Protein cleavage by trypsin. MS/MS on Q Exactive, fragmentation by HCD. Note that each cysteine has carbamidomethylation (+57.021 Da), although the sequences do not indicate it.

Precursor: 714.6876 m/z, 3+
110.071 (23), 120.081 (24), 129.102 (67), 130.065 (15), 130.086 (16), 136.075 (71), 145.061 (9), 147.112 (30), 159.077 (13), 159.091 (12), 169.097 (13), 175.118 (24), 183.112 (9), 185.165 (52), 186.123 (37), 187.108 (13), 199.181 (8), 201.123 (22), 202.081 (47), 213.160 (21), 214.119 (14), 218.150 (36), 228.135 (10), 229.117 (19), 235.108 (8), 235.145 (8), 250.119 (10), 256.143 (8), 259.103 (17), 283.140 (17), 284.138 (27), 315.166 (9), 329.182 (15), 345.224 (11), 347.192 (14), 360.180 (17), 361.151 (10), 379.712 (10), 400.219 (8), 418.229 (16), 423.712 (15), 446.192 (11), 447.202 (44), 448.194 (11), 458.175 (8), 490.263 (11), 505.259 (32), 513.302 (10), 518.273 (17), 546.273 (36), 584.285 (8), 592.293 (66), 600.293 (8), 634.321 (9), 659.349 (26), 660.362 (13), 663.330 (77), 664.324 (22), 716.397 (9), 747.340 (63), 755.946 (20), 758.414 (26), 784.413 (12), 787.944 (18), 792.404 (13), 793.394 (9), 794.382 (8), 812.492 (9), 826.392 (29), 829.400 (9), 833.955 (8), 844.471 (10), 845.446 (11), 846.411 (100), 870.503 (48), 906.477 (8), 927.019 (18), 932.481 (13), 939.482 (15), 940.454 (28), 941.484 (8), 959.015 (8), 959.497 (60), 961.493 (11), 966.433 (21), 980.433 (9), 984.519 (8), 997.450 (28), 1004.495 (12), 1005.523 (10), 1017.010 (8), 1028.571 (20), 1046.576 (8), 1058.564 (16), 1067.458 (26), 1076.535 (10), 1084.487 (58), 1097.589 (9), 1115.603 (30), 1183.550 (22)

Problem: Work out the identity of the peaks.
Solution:
147.11,y1
218.15,y2
347.19,y3
418.23,y4
505.26,y5
592.29,y6
663.33,y7
826.39,y8
997.45,y10
1084.49,y11
1183.55,y12
584.29,b5
747.34,b6
846.41,b7
423.71,b7^2
959.50,b8
1058.56,b9
129.10,y1-H2O
130.09,y1-NH3
201.12,y2-NH3
329.18,y3-H2O
400.22,y4-H2O
980.43,y10-NH3
1067.46,y11-NH3
283.14,b3-H2O
941.48,b8-H2O
145.06,a2
159.08,AS internal
169.10,VS-H2O internal
185.17,VL-CO internal
186.12,GK internal
187.11,VS internal
213.16,VL internal
235.11,YA internal
256.14,PW-CO internal
259.10,SGN internal
284.14,PW internal
447.20,PWY internal
546.27,PWYV internal
659.35,PWYVL internal
136.08,Y immonium
159.09,W immonium

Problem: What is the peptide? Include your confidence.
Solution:
  DGKPWYVLVSGNYASSAEAK	near certain

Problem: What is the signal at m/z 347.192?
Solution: m/z 347.192 is y3: the last 3 residues (EAK), charge 1+.

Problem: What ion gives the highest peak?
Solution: Peak at m/z 846.411, assigned b7: the first 7 residues (DGKPWYV), charge 1+.

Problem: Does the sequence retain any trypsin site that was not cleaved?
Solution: Count: 0.